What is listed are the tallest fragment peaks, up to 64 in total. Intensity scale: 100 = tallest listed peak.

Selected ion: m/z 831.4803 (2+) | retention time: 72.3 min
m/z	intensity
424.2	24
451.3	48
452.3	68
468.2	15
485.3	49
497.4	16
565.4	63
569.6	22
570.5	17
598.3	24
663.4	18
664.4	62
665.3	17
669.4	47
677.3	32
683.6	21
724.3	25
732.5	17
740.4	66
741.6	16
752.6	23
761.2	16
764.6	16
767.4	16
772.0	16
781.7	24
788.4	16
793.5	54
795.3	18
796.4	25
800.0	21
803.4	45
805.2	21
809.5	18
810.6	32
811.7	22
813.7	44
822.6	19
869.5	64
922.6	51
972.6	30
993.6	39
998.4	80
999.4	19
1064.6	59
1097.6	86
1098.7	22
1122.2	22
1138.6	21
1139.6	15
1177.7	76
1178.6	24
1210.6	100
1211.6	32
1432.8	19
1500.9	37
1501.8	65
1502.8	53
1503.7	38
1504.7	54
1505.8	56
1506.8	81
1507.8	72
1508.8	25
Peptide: [+304.2071]-FLVEEAALPAAAR
Est. probability: 0.99
Next best: nothing close
Elemental formula: C70[13C]7H125N17[15N]2O21
Share of listed intensity explained: 49%
Source protein: Espin (ESPN, B1AK53)
Residues the ladder does not order: P9-R13
Annotation:
* 1210.6 = y12
* 1097.6 = y11
* 998.4 = y10
* 1177.7 = b8
* 452.3 = b1
* 740.4 = y8
* 869.5 = y9
* 565.4 = b2
* 664.4 = b3
* 1064.6 = b7
* 793.5 = b4
* 922.6 = b5
* 485.3 = y5
* 669.4 = y7
* 993.6 = b6
* 1211.6 = y12 isotope
* 1178.6 = b8 isotope
* 424.2 = a1
* 598.3 = y6
* 1098.7 = y11 isotope
* 822.6 = prec-H2O^2
* 999.4 = y10 isotope
* 665.3 = b3 isotope
* 468.2 = y5-NH3

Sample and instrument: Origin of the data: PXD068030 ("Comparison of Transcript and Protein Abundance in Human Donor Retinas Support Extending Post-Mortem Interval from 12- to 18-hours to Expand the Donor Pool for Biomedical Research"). In terms of species, the sample is from Homo sapiens. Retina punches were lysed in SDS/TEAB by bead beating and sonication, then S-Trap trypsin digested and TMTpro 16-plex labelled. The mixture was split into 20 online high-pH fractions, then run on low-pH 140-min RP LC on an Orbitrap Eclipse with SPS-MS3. The sample: material: retina (macular punch inferior to fovea); mixed in multiplex: post-mortem interval 12 h and 18 h, 7 donors; fraction: high pH fraction 26% acetonitrile. Protein cleavage by trypsin. Fragmentation: CID; instrument: Orbitrap Eclipse. The fragment scans are low resolution (about ±0.5 m/z).